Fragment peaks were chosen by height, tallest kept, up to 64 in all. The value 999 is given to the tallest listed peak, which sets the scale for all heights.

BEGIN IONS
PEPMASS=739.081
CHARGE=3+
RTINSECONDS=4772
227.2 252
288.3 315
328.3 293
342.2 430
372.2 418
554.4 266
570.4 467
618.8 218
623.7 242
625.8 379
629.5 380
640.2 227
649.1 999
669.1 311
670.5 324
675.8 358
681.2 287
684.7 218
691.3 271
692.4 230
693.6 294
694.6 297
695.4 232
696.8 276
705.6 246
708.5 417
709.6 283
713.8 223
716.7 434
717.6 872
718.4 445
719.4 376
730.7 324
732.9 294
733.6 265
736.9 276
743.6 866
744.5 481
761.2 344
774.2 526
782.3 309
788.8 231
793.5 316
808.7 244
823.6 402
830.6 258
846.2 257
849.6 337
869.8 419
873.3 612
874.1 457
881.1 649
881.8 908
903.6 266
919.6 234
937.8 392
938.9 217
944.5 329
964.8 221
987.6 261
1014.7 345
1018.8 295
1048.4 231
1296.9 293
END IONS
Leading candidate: (-17.03)-QMVIDVLHPGKATVPKTEIR
Chance of being right: 99%
Competing matches: -
Modifications: cyclisation to pyroglutamate on the N-terminus | Formula: C99H167N27O28S | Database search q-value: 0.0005 | Protein match: Small ribosomal subunit protein eS24 (RPS24, P62847) | Neutral mass: 2214.221 Da
Assigned peaks: 288.3 y2, 743.6 y6, 1014.7 y9, 1296.9 y12, 649.1 y12^2+, 717.6 y13^2+, 774.2 y14^2+, 823.6 y15^2+, 881.1 y16^2+, 937.8 y17^2+, 625.8 y17^3+, 987.6 y18^2+, 342.2 b3, 570.4 b5, 919.6 b8, 736.9 b14^2+, 849.6 b16^2+, 964.8 b18^2+, 681.2 b19^3+, 744.5 y6 M+1

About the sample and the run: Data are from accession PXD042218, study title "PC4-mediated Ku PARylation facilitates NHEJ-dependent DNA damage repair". The analysed material came from Homo sapiens. Huh7 lysates immunoprecipitated with PC4 antibody; proteins reduced (DTT), alkylated (iodoacetamide), trypsin-digested, desalted on C18 ZipTips; nanoLC (EASY-nLC 1000) MS/MS on Orbitrap Fusion; Proteome Discoverer search against Swiss-Prot human. Recorded for this sample: strain: Huh7; material: cell lysate; treatment: immunoprecipitation with anti-PC4 antibody; extract: anti-PC4 immunoprecipitate. The protease here was trypsin. Fragmentation: HCD; instrument: Orbitrap Fusion. Fragments were measured at unit resolution, so match them within 0.5 m/z.